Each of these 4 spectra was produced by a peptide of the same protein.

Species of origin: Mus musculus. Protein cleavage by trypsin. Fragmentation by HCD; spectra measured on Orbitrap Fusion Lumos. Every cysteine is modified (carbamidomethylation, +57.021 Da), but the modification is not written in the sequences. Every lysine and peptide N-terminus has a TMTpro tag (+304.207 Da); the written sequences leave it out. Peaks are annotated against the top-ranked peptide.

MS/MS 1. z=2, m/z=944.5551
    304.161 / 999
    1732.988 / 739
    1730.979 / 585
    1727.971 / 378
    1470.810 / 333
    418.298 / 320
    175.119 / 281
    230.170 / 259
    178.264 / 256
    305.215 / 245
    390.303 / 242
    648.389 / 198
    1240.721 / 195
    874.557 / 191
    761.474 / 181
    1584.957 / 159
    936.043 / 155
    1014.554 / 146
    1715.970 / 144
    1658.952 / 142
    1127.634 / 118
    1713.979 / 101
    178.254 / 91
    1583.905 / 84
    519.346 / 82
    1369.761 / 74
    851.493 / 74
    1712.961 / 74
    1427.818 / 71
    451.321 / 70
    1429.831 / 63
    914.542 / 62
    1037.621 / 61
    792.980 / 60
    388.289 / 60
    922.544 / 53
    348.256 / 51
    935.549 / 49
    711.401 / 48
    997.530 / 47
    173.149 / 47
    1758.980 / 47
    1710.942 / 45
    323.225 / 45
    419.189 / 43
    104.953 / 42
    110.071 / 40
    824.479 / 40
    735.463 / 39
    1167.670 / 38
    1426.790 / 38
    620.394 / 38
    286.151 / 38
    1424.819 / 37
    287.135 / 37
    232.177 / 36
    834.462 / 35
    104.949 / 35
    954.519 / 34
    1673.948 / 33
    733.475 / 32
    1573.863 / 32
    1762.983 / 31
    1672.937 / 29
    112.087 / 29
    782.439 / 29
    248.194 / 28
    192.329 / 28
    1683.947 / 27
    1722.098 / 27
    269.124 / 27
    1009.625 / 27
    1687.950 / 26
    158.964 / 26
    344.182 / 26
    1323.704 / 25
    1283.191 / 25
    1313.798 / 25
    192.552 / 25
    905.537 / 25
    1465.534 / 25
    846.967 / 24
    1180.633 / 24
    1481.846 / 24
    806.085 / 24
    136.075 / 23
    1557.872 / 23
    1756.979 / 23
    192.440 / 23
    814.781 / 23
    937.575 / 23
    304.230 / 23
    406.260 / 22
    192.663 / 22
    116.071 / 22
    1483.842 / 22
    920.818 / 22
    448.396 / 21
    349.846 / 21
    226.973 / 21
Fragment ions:
ion	m/z
y2	304.161
y9	1470.810
b1	418.298
y1	175.119
tag ion	305.215
a1	390.303
b3	648.389
y7	1240.721
b5	874.557
b4	761.474
b8	1584.957
p-NH3++	936.043
y5	1014.554
y6	1127.634
b9	1713.979
b2	519.346
y8	1369.761
y4	851.493
b6	1037.621
b8++	792.980
p-H2O++	935.549
internal-YKD	711.401
y5-NH3	997.530
y3	419.189
internal-LYKD	824.479
b7++	735.463
a3	620.394
y2-H2O	286.151
y2-NH3	287.135
y4-NH3	834.462
a4	733.475
imm(R-NH3)	112.087
a6	1009.625
internal-TEL	344.182
imm(Y)	136.075
Best candidate: ITELLYKDER (secure)

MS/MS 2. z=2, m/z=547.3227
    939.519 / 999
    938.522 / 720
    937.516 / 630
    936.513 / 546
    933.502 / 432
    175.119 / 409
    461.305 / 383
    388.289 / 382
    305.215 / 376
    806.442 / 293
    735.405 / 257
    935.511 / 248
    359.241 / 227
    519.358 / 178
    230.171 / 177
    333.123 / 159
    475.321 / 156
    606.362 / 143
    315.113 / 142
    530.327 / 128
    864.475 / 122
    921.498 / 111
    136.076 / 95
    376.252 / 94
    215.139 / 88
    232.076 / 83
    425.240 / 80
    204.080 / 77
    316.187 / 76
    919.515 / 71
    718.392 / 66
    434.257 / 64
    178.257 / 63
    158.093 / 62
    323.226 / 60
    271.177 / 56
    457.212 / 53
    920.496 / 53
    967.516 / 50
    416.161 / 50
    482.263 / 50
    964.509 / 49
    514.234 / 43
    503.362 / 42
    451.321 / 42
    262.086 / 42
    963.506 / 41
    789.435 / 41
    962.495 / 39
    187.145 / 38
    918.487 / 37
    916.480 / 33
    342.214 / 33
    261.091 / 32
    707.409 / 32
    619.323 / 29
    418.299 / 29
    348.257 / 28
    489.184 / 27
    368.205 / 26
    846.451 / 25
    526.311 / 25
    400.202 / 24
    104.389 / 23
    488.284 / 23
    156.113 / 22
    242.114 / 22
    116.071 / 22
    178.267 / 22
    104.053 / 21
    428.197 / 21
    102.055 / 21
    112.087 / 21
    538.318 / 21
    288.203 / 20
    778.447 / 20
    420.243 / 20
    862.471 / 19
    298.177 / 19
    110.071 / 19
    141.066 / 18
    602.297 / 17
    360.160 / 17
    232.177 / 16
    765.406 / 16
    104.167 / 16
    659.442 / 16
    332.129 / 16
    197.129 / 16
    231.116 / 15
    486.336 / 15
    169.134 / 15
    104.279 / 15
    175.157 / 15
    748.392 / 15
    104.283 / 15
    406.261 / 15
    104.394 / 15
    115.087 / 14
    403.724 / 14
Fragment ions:
ion	m/z
y1	175.119
tag ion	305.215
b5	806.442
b4	735.405
y3	359.241
b2	475.321
b3	606.362
b1	376.252
y6	718.392
y1-NH3	158.093
y2-NH3	271.177
y3-NH3	342.214
a4	707.409
y5	619.323
a1	348.257
y4	488.284
imm(M)	104.053
imm(E)	102.055
imm(R-NH3)	112.087
p-H2O++	538.318
y2	288.203
a5	778.447
y5-NH3	602.297
internal-VME	360.160
internal-MEA	332.129
Best candidate: AVMEALR (secure)

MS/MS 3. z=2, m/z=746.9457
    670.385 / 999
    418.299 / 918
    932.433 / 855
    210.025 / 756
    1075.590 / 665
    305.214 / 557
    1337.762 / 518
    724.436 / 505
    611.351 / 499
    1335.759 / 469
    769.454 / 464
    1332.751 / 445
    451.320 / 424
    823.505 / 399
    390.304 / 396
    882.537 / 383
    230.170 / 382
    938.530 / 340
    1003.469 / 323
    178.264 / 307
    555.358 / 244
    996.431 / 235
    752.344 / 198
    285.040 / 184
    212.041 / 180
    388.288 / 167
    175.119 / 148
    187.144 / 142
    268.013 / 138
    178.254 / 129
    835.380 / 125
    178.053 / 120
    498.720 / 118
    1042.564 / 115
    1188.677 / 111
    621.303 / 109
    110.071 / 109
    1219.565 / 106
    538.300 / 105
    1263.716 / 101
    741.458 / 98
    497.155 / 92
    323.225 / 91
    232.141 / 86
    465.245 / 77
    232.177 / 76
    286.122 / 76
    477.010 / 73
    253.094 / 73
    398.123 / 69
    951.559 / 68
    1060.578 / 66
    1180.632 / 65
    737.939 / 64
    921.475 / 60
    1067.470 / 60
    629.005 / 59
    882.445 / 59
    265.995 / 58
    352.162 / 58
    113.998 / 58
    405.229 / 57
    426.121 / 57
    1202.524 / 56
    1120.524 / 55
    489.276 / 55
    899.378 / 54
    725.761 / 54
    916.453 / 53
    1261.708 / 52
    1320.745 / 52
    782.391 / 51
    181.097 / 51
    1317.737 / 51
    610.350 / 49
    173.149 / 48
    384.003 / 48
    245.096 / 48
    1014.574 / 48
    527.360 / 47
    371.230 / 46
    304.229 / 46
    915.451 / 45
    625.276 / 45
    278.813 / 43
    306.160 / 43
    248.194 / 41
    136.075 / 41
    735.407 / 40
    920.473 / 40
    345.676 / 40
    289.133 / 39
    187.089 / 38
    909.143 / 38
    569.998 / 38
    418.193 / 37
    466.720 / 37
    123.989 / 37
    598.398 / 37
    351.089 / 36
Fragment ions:
ion	m/z
b3	670.385
b1	418.299
y6	1075.590
tag ion	305.214
y3	724.436
y2	611.351
b4	769.454
y1	451.320
y4	823.505
a1	390.304
b5	882.537
y5	938.530
b2	555.358
b6	1042.564
imm(H)	110.071
y6++	538.300
a4	741.458
internal-HDVL	465.245
p-H2O++	737.939
internal-HDV	352.162
a6	1014.574
a2	527.360
Best candidate: IHDVLCK (secure)

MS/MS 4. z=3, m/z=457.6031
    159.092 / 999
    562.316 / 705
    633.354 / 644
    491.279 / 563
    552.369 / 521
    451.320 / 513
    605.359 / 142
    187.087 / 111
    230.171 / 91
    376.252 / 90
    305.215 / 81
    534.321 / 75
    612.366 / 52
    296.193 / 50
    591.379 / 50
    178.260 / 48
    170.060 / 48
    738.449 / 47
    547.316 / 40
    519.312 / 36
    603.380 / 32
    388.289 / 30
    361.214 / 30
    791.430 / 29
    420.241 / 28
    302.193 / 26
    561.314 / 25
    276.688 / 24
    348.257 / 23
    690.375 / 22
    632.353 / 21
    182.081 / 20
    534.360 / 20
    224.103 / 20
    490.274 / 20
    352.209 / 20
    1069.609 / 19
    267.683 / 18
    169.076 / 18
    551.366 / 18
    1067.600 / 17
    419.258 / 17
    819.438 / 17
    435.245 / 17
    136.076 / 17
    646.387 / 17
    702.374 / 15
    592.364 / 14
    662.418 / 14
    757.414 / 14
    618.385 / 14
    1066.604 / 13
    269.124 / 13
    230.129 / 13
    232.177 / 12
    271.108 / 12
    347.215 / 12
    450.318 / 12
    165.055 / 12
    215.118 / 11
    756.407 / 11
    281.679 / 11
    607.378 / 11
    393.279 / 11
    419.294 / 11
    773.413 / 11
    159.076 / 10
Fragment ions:
ion	m/z
imm(W)	159.092
b3	562.316
b4	633.354
b2	491.279
y2	552.369
y1	451.320
a4	605.359
b1	376.252
tag ion	305.215
a3	534.321
y3	738.449
y3-NH3++	361.214
y2++	276.688
a1	348.257
y2-H2O	534.360
y2-H2O++	267.683
b5	819.438
Best candidate: ADAAWTK (secure)

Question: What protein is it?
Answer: Leucine-rich PPR motif-containing protein, mitochondrial (Lrpprc, Q6PB66).

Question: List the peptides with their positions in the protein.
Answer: AVMEALR (424-430), ITELLYKDER (559-568), IHDVLCK (857-863), ADAAWTK (973-979).

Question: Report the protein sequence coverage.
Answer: They cover 2% of the protein, 31 of its 1392 residues.